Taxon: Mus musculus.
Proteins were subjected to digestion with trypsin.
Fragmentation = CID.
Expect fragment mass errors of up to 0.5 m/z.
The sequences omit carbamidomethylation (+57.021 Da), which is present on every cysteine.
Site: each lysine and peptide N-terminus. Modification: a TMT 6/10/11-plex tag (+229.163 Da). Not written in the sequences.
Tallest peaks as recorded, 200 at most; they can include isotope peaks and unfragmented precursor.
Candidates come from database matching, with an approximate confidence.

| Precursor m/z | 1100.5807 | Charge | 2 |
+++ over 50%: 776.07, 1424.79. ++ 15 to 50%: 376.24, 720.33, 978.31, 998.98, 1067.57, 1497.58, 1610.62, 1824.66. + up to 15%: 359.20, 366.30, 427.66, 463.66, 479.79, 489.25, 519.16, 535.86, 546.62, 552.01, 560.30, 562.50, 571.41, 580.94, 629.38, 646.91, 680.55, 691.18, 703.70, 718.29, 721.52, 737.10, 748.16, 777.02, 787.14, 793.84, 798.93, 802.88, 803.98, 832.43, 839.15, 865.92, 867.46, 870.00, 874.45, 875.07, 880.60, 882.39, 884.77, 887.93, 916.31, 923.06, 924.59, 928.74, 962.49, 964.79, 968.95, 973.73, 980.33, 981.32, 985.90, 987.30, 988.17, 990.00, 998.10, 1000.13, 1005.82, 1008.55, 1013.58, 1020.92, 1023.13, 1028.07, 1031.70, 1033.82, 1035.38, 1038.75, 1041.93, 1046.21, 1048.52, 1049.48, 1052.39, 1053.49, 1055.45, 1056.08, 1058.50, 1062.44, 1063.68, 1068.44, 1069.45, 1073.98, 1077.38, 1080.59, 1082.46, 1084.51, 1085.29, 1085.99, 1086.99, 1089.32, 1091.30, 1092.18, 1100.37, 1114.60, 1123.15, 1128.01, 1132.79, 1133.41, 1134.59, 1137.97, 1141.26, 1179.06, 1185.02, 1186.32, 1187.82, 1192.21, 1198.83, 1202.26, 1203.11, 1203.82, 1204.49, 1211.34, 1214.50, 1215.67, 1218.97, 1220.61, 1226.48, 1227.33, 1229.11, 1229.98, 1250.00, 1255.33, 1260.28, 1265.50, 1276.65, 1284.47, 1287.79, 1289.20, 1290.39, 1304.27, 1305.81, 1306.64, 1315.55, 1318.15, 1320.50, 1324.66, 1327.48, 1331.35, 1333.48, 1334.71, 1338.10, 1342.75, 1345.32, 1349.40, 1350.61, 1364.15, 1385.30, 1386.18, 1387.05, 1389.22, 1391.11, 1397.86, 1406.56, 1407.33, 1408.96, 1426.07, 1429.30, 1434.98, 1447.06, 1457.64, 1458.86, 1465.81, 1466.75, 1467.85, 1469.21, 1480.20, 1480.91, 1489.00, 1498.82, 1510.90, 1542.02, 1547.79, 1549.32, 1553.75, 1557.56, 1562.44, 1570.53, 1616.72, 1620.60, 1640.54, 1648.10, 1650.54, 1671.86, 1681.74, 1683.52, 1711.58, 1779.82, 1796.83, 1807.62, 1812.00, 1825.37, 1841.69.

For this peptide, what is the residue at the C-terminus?
K, lysine.

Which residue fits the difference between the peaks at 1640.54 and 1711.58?
With a residue mass of 71.04, alanine (A) matches the gap of 71.04.

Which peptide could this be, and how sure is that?
- ECAGEPLFSLFCAIK (99%)

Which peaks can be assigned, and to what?
mz,ion
376.24,y1
489.25,y2
519.16,b2
560.30,y3
646.91,b4
720.33,y4
721.52,y4 iso1
748.16,a5
776.07,b5
777.02,b5 iso1
867.46,y5
980.33,y6
981.32,y6 iso1
1049.48,y7-H2O
1067.57,y7
1068.44,y7 iso1
1091.30,parent-H2O++
1133.41,b8
1134.59,b8 iso1
1214.50,y8
1215.67,y8 iso1
1220.61,b9
1315.55,b10-H2O
1333.48,b10
1406.56,y10-H2O
1424.79,y10
1553.75,y11
1610.62,y12
1640.54,b12
1681.74,y13
1711.58,b13
1824.66,b14
1841.69,y14

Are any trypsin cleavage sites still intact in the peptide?
The peptide contains none.

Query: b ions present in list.
b2, b4, b5, b8, b9, b10, b12, b13 and b14.